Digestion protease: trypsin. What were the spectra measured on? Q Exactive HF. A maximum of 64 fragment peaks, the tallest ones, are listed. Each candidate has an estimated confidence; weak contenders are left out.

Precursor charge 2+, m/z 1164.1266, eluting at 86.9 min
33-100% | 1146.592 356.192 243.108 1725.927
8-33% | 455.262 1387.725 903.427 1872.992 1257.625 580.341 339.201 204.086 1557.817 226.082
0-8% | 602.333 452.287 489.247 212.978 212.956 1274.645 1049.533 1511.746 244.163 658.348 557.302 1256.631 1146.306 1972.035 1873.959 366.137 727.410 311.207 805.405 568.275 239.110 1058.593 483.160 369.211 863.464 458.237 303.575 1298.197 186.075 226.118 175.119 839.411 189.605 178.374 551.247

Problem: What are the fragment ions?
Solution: y2 at 244.16; y6 at 658.35; y7 at 805.41; y9 at 1049.53; y10 at 1146.59; y11 at 1274.65; y12 at 1387.73; y14 at 1557.82; y16 at 1725.93; y16++ at 863.46; y17 at 1872.99; y18 at 1972.04; b2 at 243.11; b3 at 356.19; b4 at 455.26; b5 at 602.33; y11-H2O at 1256.63; y11-NH3 at 1257.63; b2-NH3 at 226.08; int(QP) at 226.12; int(LQP) at 339.20; int(ILQP) at 452.29; int(PPFF) at 489.25; int(PAGILQ) at 580.34

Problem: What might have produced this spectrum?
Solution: NQIVFPAGILQPPFFSAQQPK (prob. 0.99)

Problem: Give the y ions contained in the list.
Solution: y2, y6, y7, y9, y10, y11, y12, y14, y16, y17 and y18.

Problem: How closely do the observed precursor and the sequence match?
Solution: The deviation from the calculated m/z of 1164.1310 is -3.8 ppm.

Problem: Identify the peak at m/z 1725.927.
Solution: The peak at m/z 1725.927 belongs to y16, i.e. the last 16 residues (PAGILQPPFFSAQQPK), charge 1+.

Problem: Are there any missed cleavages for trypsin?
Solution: The peptide contains none.